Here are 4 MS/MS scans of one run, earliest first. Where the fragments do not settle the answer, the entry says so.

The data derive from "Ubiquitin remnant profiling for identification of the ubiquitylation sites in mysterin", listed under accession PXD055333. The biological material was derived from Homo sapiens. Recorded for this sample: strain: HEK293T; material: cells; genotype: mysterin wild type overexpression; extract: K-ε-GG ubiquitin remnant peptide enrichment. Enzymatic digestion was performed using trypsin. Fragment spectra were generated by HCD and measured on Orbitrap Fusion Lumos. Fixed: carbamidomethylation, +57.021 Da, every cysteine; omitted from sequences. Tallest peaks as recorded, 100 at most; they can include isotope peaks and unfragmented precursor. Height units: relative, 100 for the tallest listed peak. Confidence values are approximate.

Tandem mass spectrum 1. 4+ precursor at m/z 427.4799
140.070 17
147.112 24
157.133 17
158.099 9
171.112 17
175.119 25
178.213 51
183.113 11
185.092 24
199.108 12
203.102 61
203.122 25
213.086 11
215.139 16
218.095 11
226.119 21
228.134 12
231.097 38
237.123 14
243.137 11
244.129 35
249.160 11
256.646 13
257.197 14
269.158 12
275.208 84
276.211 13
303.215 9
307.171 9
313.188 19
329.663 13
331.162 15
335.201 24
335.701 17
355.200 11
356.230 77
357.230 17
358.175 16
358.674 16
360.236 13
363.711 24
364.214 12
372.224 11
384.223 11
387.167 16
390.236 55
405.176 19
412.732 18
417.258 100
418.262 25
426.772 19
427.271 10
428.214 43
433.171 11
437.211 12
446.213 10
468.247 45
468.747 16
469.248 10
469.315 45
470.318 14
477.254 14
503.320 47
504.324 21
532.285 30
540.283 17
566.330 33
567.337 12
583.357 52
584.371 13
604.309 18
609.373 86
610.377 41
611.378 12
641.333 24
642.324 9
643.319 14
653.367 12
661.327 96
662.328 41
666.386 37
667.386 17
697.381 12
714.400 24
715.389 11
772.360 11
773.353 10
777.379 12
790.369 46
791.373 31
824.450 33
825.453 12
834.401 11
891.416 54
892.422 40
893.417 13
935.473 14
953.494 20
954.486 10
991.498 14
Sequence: TPK[GG]EAIEGTYIDKK
Assignment confidence: almost certain
Peak labels: 147.112 y1, 171.112 a2, 199.108 b2, 257.197 y2-H2O, 275.208 y2, 276.211 y2 iso1, 372.224 y3-H2O, 384.223 y6++, 390.236 y3, 412.732 y7++, 468.247 y8-H2O++, 468.747 y8-H2O++ iso1, 469.248 y8-H2O++ iso2, 477.254 y8++, 503.320 y4, 504.324 y4 iso1, 540.283 internal-PK[GG]EA, 641.333 b5, 653.367 internal-PK[GG]EAI, 666.386 y5, 667.386 y5 iso1, 824.450 y7, 825.453 y7 iso1, 935.473 y8-H2O, 953.494 y8

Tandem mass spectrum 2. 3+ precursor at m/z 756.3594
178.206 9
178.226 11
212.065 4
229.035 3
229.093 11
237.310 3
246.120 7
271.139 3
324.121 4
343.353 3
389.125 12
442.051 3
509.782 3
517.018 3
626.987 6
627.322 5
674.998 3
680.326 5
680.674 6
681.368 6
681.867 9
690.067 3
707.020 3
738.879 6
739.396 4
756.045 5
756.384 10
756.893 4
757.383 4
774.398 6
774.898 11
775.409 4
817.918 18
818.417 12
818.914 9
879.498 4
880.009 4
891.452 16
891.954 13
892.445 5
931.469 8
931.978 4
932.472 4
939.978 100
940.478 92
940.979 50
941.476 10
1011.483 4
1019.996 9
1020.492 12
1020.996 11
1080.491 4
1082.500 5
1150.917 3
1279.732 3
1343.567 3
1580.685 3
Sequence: NNCPFSADENYRPLAK[GG]TR
Assignment confidence: highly likely
Peak labels: 212.065 b2-NH3, 229.093 b2, 389.125 b3, 626.987 y15+++, 627.322 y15+++ iso1, 680.326 y16+++, 681.368 y10++, 681.867 y10++ iso1, 738.879 y11++, 774.398 y12++, 774.898 y12++ iso1, 817.918 y13++, 818.417 y13++ iso1, 818.914 y13++ iso2, 891.452 y14++, 891.954 y14++ iso1, 931.469 y15-NH3++, 931.978 y15-NH3++ iso1, 932.472 y15-NH3++ iso2, 939.978 y15++, 940.478 y15++ iso1, 940.979 y15++ iso2, 941.476 y15++ iso3, 1011.483 y16-NH3++, 1019.996 y16++, 1020.492 y16++ iso1, 1020.996 y16++ iso2

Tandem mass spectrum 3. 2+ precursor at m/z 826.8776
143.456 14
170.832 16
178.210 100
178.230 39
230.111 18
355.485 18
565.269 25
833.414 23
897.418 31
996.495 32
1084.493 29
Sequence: YTFNMVTMM[Oxidation]K[GG]EK
Assignment confidence: less likely
Other candidates: YTFNMVTM[Oxidation]MK[GG]EK, less likely
Localization is not certain.
Peak labels, assuming the first: 833.414 y6-CH4SO, 897.418 y6, 996.495 y7

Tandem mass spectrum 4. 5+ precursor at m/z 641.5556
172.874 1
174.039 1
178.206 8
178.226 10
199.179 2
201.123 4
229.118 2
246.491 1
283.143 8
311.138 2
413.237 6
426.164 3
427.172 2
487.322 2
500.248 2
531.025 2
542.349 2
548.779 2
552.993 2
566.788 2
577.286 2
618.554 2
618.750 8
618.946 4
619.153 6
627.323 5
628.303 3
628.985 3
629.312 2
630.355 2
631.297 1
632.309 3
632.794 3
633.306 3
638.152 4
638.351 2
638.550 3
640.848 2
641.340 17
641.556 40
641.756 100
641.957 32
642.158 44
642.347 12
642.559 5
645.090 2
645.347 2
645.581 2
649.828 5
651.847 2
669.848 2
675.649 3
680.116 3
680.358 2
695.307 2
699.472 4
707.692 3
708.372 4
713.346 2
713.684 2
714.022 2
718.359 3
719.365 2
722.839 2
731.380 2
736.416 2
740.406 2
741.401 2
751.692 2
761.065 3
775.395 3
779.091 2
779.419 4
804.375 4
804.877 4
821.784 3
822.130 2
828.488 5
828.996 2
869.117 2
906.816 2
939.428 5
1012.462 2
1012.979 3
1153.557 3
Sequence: DRVEQIKEYHHLHQAVHAAK[GG]VILQVK
Assignment confidence: more likely than not
Other candidates: DRVEQIKEYHHLHQAVHAAKVILQVK[GG], less likely
Localization is not certain.
Peak labels, assuming the first: 487.322 y4, 500.248 b4, 542.349 y9++, 618.554 y25^5, 628.303 b5, 628.985 b15+++, 629.312 b5 iso1, 638.152 p-NH3^5, 638.351 p-NH3^5 iso1, 638.550 p-NH3^5 iso2, 641.556 p^5, 641.756 p^5 iso1, 641.957 p^5 iso2, 642.158 p^5 iso3, 649.828 b10++, 699.472 y6, 707.692 b17+++, 718.359 b11++, 731.380 b18+++, 741.401 b6, 779.091 y19+++, 779.419 y19+++ iso1, 821.784 y20+++, 828.488 y14++, 828.996 y14++ iso1